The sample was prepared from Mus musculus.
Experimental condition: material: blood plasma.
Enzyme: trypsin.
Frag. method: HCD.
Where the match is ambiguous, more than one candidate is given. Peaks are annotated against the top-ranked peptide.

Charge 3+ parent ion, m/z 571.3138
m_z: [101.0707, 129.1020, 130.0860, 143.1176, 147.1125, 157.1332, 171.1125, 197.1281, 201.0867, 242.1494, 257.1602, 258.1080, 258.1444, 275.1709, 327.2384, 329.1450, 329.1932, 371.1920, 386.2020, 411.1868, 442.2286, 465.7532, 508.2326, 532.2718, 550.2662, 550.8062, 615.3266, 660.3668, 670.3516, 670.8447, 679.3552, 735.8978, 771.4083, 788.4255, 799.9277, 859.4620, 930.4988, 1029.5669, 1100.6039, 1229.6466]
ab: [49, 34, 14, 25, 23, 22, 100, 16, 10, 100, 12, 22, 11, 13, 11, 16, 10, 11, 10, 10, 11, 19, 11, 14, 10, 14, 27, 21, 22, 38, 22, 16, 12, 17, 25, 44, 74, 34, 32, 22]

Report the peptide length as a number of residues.
Its length is 16 residues.

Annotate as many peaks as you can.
{"101.0707": "Imm-Q", "129.1020": "y1-H2O+", "130.0860": "y1-NH3+", "143.1176": "a2+", "147.1125": "y1+", "171.1125": "b2+", "201.0867": "int. EA", "242.1494": "b3+", "257.1602": "y2-H2O+", "258.1080": "int. QE", "258.1444": "y2-NH3+", "275.1709": "y2+", "329.1450": "int. QEA", "371.1920": "int. LQE", "386.2020": "y3-H2O+", "442.2286": "int. ALQE", "465.7532": "y8++", "532.2718": "y4+", "550.8062": "y10++", "615.3266": "y11++", "660.3668": "y5+", "670.3516": "y12-H2O++", "670.8447": "y12-NH3++", "679.3552": "y12++", "735.8978": "y13++", "788.4255": "y6+", "799.9277": "y15++", "859.4620": "y7+", "930.4988": "y8+", "1029.5669": "y9+", "1100.6039": "y10+", "1229.6466": "y11+"}

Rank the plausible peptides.
LGALQEAVAAQKQEQK - 99%

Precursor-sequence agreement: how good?
The calculated m/z is 571.3161, so the error is -4.0 ppm.

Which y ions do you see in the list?
y1, y2, y4, y5, y6, y7, y8, y9, y10, y11, y12, y13 and y15.

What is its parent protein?
C-type lectin domain family 4 member F (Clec4f, P70194), residues 388 to 403.